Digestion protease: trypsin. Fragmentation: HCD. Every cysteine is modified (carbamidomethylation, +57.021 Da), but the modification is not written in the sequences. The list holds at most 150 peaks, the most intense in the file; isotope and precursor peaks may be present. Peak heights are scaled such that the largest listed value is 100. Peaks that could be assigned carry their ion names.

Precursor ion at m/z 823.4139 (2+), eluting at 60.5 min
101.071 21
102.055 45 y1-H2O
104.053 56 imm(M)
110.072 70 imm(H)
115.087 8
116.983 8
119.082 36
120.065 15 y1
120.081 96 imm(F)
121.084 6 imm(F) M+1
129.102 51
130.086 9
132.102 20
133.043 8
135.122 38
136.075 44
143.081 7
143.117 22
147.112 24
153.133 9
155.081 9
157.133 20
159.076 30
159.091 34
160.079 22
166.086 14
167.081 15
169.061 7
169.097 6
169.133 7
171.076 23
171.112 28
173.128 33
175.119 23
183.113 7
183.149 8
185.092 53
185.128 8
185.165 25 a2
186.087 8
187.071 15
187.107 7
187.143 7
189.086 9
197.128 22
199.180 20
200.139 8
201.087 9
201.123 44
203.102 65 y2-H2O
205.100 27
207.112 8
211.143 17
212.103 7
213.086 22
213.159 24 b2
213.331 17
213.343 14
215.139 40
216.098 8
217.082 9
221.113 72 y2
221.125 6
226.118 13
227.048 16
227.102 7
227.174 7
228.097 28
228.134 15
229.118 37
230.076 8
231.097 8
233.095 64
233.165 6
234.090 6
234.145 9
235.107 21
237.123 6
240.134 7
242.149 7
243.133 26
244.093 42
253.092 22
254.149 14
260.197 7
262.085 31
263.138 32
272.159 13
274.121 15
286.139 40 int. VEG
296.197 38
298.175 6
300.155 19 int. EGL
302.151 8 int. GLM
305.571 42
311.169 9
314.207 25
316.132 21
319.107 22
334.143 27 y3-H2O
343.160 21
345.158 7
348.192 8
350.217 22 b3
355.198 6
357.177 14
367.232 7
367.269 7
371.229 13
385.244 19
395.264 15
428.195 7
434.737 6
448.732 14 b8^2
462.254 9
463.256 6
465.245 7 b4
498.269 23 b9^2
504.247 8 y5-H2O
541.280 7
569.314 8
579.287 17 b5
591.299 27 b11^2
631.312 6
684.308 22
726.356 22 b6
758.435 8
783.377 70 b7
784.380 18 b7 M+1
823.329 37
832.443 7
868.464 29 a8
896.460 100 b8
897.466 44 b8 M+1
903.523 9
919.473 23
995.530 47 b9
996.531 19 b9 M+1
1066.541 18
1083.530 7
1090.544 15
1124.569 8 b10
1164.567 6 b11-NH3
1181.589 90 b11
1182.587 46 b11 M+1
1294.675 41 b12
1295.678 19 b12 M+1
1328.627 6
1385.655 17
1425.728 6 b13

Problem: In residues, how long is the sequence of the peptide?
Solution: Residue count: 15.

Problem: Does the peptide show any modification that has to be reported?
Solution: None.

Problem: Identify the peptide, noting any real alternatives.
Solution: VIHDNFGIVEGLMTT - good, 90%; else VIHNDFGIVEGLMTT - speculative, 5%

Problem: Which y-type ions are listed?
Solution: y1 and y2.

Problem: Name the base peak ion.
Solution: Peak m/z 896.460 -> b8: the first 8 residues (VIHDNFGI), charge 1+.